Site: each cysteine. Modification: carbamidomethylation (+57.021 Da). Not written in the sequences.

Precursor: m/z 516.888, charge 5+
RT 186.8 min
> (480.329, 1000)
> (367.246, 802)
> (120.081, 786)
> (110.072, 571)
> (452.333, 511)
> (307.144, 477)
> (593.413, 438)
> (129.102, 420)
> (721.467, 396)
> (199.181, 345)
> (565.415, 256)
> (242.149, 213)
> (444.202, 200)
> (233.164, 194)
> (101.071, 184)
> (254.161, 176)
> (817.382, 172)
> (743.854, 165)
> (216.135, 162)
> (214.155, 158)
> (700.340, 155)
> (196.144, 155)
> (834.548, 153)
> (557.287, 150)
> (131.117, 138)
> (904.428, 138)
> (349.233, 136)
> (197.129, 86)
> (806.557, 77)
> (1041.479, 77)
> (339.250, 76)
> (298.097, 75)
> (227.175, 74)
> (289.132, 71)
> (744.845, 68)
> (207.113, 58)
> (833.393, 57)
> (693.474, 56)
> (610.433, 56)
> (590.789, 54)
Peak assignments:
307.14 y2
444.20 y3
557.29 y4
833.39 y6
904.43 y7
1041.48 y8
700.34 y11 2+
743.85 y12 2+
817.38 y13 2+
254.16 b2
367.25 b3
480.33 b4
593.41 b5
721.47 b6
834.55 b7
129.10 y1-H2O
289.13 y2-H2O
349.23 b3-H2O
339.25 a3
452.33 a4
565.42 a5
693.47 a6
806.56 a7
199.18 internal LI-CO
214.16 internal LQ-CO
216.14 internal SK
227.18 internal LI
242.15 internal LQ
298.10 internal HC
101.07 immonium Q
110.07 immonium H
120.08 immonium F
Proposed peptide: RPLILQLIFSKTEHAEFLHCK
Certainty: near certain
Formula: C119H190N32O30S
Share of listed intensity explained: 92%
Bond coverage: 15 of 20
Source protein: Dynamin-2 (DNM2, P50570)
Protein's organism: Homo sapiens
Order taken from the database: R1-P2, K11-E13, E16-F17, C20-K21

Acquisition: The sample originates from Homo sapiens. Sample conditions: material: peripheral blood mononuclear cells; treatment: untreated control; extract: cytoplasmic proteins; method: LC-MS/MS, Q Exactive. For digestion, trypsin was used. Which fragmentation method? HCD.